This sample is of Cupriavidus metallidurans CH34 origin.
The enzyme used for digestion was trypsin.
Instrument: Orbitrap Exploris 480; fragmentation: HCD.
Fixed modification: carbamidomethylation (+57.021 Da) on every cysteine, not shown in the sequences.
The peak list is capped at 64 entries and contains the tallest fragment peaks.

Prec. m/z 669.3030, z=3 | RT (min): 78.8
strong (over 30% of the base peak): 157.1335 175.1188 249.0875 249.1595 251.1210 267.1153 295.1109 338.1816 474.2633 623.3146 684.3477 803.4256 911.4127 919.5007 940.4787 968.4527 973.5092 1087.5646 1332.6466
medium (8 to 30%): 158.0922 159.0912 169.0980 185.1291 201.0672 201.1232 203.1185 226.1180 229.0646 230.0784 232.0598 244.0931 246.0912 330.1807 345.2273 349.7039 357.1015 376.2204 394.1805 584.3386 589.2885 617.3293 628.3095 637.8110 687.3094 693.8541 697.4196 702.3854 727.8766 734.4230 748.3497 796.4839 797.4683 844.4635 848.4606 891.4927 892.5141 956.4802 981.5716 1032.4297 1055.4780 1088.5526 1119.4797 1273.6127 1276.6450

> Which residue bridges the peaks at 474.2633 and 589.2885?
Peak-to-peak difference 115.0252; matches aspartate (D), residue mass 115.0269.

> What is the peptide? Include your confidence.
MNDGSDLGEFHTIDEGIR
How sure: 0.99

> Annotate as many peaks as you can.
158.0922 -> y1-NH3; 175.1188 -> y1; 229.0646 -> b2-NH3; 246.0912 -> b2; 345.2273 -> y3; 474.2633 -> y4; 589.2885 -> y5; 628.3095 -> y11-H2O++; 693.8541 -> y12++; 702.3854 -> y6; 803.4256 -> y7; 940.4787 -> y8; 1087.5646 -> y9; 1273.6127 -> y11

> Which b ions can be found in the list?
b2.

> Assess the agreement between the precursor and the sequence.
The theoretical m/z is 669.3022, which gives an error of +1.2 ppm.